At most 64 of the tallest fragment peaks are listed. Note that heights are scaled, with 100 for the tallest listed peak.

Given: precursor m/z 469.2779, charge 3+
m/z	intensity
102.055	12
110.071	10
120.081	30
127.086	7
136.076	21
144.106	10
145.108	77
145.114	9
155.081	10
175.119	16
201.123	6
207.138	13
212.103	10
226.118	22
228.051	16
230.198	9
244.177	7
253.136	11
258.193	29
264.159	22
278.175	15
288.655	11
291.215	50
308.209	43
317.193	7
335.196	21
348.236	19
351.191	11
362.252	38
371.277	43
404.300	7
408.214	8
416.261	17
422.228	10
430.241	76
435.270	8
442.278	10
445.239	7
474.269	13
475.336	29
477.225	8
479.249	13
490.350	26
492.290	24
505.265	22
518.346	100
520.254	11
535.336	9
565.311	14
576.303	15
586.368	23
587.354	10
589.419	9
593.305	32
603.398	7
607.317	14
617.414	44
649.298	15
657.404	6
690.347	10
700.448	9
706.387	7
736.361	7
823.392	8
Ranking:
#1 [+144.1021]-VADYIPQLAK[+144.1021] (confidence 0.90)
Molecular formula: C60[13C]6H108N14[15N]2O17; Mass error: -7.2 ppm; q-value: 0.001; Order not shown by the fragments: A2-D3
Peak labels: 136.076 (Y immonium) | 145.108 (intact tag) | 244.177 (b1) | 291.215 (y1) | 362.252 (y2) | 430.241 (b3) | 475.336 (y3) | 565.311 (a4) | 586.368 (y4-NH3) | 593.305 (b4) | 603.398 (y4) | 700.448 (y5) | 706.387 (b5)

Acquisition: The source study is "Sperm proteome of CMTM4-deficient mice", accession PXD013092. Species of origin: Mus musculus. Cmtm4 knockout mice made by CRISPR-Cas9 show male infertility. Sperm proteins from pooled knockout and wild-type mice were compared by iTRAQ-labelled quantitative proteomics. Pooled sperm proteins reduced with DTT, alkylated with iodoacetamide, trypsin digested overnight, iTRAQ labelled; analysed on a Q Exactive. Sample details: material: sperm; itraq mix: Cmtm4 knockout and wild type. The digesting enzyme was trypsin. Acquired on Q Exactive.